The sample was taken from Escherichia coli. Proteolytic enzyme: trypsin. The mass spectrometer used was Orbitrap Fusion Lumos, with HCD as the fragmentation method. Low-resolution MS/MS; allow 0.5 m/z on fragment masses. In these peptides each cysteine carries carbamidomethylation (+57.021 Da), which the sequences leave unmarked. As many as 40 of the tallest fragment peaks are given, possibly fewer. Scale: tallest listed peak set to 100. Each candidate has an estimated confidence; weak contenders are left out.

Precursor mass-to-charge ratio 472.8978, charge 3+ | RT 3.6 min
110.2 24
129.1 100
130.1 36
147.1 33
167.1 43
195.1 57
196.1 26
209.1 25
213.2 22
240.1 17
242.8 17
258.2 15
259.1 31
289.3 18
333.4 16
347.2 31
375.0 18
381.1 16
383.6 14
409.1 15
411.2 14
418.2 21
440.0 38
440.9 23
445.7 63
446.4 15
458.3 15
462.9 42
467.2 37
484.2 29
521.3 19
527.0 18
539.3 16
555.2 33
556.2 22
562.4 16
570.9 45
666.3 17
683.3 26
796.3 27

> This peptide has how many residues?
The peptide has 12 residues.

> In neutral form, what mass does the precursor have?
Result 1415.672 Da; calc: (m/z − 1.00728) × 3.

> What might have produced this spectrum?
EM[Oxidation]SEKLQAHAEK
Conf.: 99%
Alternatives: none close

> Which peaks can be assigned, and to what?
147.1 → y1
347.2 → y3
484.2 → y4
242.8 → y4++
555.2 → y5
683.3 → y6
796.3 → y7
462.9 → y8++
570.9 → y10++
129.1 → y1-H2O
258.2 → y2-H2O
458.3 → b8-H2O++
259.1 → y2-NH3 or b2-H2O
381.1 → y10+++ or b10+++

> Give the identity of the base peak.
The peak at m/z 129.1 belongs to y1-H2O, i.e. the last residue (K), charge 1+ after loss of water.

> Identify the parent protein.
Agmatinase (speB, P60652), residues 100 to 111.

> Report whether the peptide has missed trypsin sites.
The number of missed sites is 1: after K5.